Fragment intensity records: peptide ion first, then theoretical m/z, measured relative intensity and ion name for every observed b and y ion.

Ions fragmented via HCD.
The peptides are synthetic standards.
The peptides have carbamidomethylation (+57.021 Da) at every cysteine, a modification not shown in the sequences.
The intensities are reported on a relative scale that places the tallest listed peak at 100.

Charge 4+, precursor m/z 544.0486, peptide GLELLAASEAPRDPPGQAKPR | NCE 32
{171.113, 62}(b2) {175.119, 1}(y1) {272.172, 6}(y2) {300.155, 54}(b3) {377.222, 7}(y7++) {400.267, 4}(y3) {406.895, 3}(y11+++) {413.239, 22}(b4)
{425.748, 100}(y8++) {430.574, 6}(y12+++) {471.304, 9}(y4) {473.588, 4}(y13+++) {502.599, 30}(y14+++) {526.278, 37}(y15+++) {549.957, 37}(y16+++) {561.312, 2}(y10++)
{587.652, 14}(y17+++) {597.361, 3}(b6) {599.362, 3}(y5) {609.839, 56}(y11++) {625.346, 2}(y18+++) {645.357, 44}(y12++) {656.384, 6}(y6) {709.879, 30}(y13++)
{710.875, 8}(b14++) {753.395, 92}(y14++) {788.913, 84}(y15++) {824.432, 88}(y16++) {850.489, 28}(y8) {880.974, 17}(y17++)

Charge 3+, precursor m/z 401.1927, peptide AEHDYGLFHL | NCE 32
{132.102, 8}(y1) {169.577, 1}(b3++) {201.087, 2}(b2) {227.090, 6}(b4++) {265.160, 3}(y4++) {269.161, 100}(y2) {338.146, 18}(b3) {416.229, 50}(y3)
{453.173, 42}(b4) {501.246, 4}(y8++) {529.313, 9}(y4) {586.335, 16}(y5) {616.236, 4}(b5) {673.258, 21}(b6) {749.398, 4}(y6) {786.342, 2}(b7)
{864.425, 5}(y7)

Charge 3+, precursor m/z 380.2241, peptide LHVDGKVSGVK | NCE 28
{147.113, 38}(y1) {245.155, 6}(y5++) {246.181, 6}(y2) {251.150, 100}(b2) {303.203, 13}(y3) {309.203, 4}(y6++) {325.685, 5}(b6++) {337.713, 91}(y7++)
{350.219, 21}(b3) {375.219, 7}(b7++) {390.235, 79}(y4) {395.227, 23}(y8++) {418.735, 1}(b8++) {444.761, 41}(y9++) {447.246, 5}(b9++) {465.246, 28}(b4)
{489.303, 54}(y5) {496.780, 2}(b10++) {513.291, 51}(y10++) {522.267, 8}(b5) {617.398, 1}(y6) {650.362, 8}(b6) {674.420, 9}(y7) {789.446, 17}(y8)
{888.515, 3}(y9) {893.484, 1}(b9)

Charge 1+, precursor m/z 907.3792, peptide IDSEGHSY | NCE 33
{406.172, 64}(y3) {463.194, 50}(y4) {592.236, 12}(y5) {639.273, 100}(b6) {679.268, 42}(y6) {726.305, 62}(b7) {794.295, 9}(y7)

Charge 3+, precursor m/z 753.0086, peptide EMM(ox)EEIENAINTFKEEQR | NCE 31
{175.119, 33}(y1) {261.090, 22}(b2) {303.178, 48}(y2) {345.182, 6}(y5++) {408.126, 17}(b3) {432.220, 25}(y3) {469.241, 9}(y7++) {526.262, 25}(y8++)
{537.168, 4}(b4) {561.263, 41}(y4) {582.804, 30}(y9++) {618.323, 28}(y10++) {666.211, 6}(b5) {675.344, 52}(y11++) {689.358, 39}(y5) {739.865, 100}(y12++)
{796.407, 99}(y13++) {836.426, 43}(y6) {860.929, 52}(y14++) {925.450, 57}(y15++) {937.474, 41}(y7) {998.968, 14}(y16++) {1051.517, 94}(y8) {1164.601, 30}(y9)
{1235.638, 14}(y10) {1349.681, 14}(y11) {1478.723, 9}(y12)

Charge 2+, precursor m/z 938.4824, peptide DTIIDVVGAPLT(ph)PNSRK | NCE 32
{147.113, 10}(y1) {217.082, 16}(b2) {330.166, 55}(b3) {443.250, 22}(b4) {558.277, 52}(b5) {601.342, 100}(y5) {657.345, 28}(b6) {756.414, 9}(b7)
{813.435, 8}(b8) {992.492, 59}(y8) {1063.530, 9}(y9) {1120.551, 50}(y10) {1219.620, 27}(y11) {1318.688, 10}(y12) {1433.715, 14}(y13)

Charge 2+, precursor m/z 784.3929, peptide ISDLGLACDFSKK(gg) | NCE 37
{201.123, 52}(b2) {261.156, 75}(y1) {316.150, 87}(b3) {389.251, 100}(y2) {476.283, 73}(y3) {486.256, 24}(b5) {623.351, 40}(y4) {738.378, 30}(y5)
{898.409, 65}(y6) {969.446, 75}(y7) {1082.530, 25}(y8) {1139.551, 56}(y9) {1252.635, 11}(y10)

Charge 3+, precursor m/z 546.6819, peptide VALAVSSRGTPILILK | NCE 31
{147.113, 12}(y1) {171.113, 45}(b2) {260.197, 22}(y2) {284.197, 13}(b3) {348.755, 2}(y6++) {355.234, 5}(b4) {373.281, 8}(y3) {486.365, 4}(y4)
{549.356, 4}(y10++) {592.872, 21}(y11++) {642.406, 44}(y12++) {677.924, 74}(y13++) {696.502, 5}(y6) {734.466, 100}(y14++) {769.985, 53}(y15++)

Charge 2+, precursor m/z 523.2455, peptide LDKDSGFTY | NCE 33
{182.081, 100}(y1) {229.118, 8}(b2) {283.129, 51}(y2) {357.213, 4}(b3) {430.197, 2}(y3) {432.709, 4}(b8++) {472.240, 11}(b4) {559.272, 4}(b5)
{616.294, 12}(b6) {763.362, 29}(b7) {817.373, 11}(y7) {864.410, 11}(b8) {932.400, 12}(y8)

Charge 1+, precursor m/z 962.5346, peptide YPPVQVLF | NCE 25
{261.123, 17}(b2) {358.176, 6}(b3) {457.245, 17}(b4) {506.297, 7}(y4) {585.303, 41}(b5) {684.372, 100}(b6) {702.419, 16}(y6) {797.456, 84}(b7)
{799.471, 46}(y7)